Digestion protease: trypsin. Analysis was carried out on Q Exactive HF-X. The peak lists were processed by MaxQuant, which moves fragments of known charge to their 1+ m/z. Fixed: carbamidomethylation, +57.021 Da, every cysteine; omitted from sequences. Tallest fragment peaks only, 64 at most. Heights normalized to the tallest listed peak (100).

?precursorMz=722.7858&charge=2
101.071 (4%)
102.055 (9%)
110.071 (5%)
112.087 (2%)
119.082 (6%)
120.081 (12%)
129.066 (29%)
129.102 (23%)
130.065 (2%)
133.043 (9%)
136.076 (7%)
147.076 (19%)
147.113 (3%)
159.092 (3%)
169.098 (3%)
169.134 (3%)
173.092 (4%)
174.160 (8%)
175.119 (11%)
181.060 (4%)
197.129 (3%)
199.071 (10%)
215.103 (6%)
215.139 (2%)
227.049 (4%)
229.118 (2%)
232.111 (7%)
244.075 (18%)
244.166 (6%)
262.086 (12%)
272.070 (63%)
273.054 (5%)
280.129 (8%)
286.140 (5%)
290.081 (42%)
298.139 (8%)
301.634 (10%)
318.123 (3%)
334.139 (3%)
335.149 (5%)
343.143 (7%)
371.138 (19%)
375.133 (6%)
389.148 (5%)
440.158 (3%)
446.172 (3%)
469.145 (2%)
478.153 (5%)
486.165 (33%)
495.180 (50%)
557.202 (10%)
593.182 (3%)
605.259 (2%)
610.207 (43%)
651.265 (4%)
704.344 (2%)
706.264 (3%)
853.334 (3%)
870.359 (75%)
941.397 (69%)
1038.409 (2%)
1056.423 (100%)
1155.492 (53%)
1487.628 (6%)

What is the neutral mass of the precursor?
Taking the proton mass 1.00728 off the m/z and then multiplying by 2 gives 1443.557 Da.

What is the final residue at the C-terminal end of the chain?
Arginine, symbol R.

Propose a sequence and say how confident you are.
ECVDAFLDCCR (prob. 0.99)

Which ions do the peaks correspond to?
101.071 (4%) ?
102.055 (9%) a1
110.071 (5%) ?
112.087 (2%) R-NH3 immonium
119.082 (6%) ?
120.081 (12%) F immonium
129.066 (29%) ?
129.102 (23%) ?
130.065 (2%) ?
133.043 (9%) C(cam) immonium
136.076 (7%) ?
147.076 (19%) ?
147.113 (3%) ?
159.092 (3%) ?
169.098 (3%) ?
169.134 (3%) ?
173.092 (4%) ?
174.160 (8%) ?
175.119 (11%) y1
181.060 (4%) ?
197.129 (3%) ?
199.071 (10%) ?
215.103 (6%) internal-VD
215.139 (2%) ?
227.049 (4%) ?
229.118 (2%) internal-LD
232.111 (7%) ?
244.075 (18%) ?
244.166 (6%) ?
262.086 (12%) a2
272.070 (63%) b2-H2O
273.054 (5%) ?
280.129 (8%) ?
286.140 (5%) internal-VDA
290.081 (42%) b2
298.139 (8%) ?
301.634 (10%) ?
318.123 (3%) y2-NH3
334.139 (3%) internal-DAF
335.149 (5%) y2
343.143 (7%) ?
371.138 (19%) b3-H2O
375.133 (6%) internal-CVD
389.148 (5%) b3
440.158 (3%) ?
446.172 (3%) internal-CVDA
469.145 (2%) ?
478.153 (5%) y3-NH3
486.165 (33%) b4-H2O
495.180 (50%) y3
557.202 (10%) b5-H2O
593.182 (3%) y4-NH3
605.259 (2%) ?
610.207 (43%) y4
651.265 (4%) ?
704.344 (2%) ?
706.264 (3%) y5-NH3
853.334 (3%) y6-NH3
870.359 (75%) y6
941.397 (69%) y7
1038.409 (2%) y8-H2O
1056.423 (100%) y8
1155.492 (53%) y9
1487.628 (6%) ?

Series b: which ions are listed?
b2 and b3.